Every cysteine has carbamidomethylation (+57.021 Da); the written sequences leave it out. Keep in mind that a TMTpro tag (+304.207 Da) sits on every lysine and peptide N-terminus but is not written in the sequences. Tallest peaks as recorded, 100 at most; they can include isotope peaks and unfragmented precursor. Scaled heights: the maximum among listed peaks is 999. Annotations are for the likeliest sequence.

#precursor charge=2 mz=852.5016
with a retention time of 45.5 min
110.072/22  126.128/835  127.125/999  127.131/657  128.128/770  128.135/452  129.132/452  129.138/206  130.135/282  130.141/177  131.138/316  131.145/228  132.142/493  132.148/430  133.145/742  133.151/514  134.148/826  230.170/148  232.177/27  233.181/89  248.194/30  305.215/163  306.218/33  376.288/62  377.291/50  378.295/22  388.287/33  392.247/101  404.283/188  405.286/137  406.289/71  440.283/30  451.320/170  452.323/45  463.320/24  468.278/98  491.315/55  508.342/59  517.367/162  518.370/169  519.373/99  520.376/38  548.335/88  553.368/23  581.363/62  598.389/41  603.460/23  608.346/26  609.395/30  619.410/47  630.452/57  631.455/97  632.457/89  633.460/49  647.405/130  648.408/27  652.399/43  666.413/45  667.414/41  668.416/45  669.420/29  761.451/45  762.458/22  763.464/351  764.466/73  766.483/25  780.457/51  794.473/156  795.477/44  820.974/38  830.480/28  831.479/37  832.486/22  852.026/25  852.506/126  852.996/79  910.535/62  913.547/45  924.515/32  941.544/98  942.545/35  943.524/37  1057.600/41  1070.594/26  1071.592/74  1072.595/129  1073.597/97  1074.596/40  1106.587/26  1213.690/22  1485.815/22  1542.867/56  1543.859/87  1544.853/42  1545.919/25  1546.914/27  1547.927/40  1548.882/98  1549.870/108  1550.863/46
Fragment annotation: reporter ion at 126.128, reporter ion at 127.125, reporter ion at 127.131, reporter ion at 128.128, reporter ion at 128.135, reporter ion at 129.132, reporter ion at 129.138, reporter ion at 130.135, reporter ion at 130.141, reporter ion at 131.138, reporter ion at 131.145, reporter ion at 132.142, reporter ion at 132.148, reporter ion at 133.145, reporter ion at 133.151, reporter ion at 134.148, tag ion at 305.215, tag ion M+1 at 306.218, b1 at 392.247, y1 at 451.320, y1 M+1 at 452.323, a2 at 463.320, b2 at 491.315, y2 at 508.342, b3 at 548.335, y3 at 609.395, a4 at 619.410, b4 at 647.405, b4 M+1 at 648.408, y4 at 666.413, y5 at 763.464, y5 M+1 at 764.466, a5 at 766.483, b5 at 794.473, b5 M+1 at 795.477, prec^2 at 852.506, y6 at 910.535, a6 at 913.547, b6 at 941.544, b6 M+1 at 942.545, y7 at 1057.600, y9 at 1213.690
Assignment: SVGVFFPGTGK
Estimated probability: 0.99
Modified residues: only the fixed ones
Elemental formula: C68[13C]14H128N14[15N]4O20
Precursor error: -1.0 ppm
Cleavages seen: 10 of 10
Protein: Heat shock 70 kDa protein 13 (HSPA13, P48723)
Protein positions: 44-54
Order taken from the database: none

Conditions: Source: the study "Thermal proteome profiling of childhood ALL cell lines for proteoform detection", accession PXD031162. The sample comes from Homo sapiens. Sample conditions: material: cells; health: childhood B cell precursor acute lymphoblastic leukemia; extract: soluble protein after heat treatment; fraction: 56. Enzyme used for proteolysis: trypsin. The mass spectrometer used was Q Exactive HF, with HCD as the fragmentation method.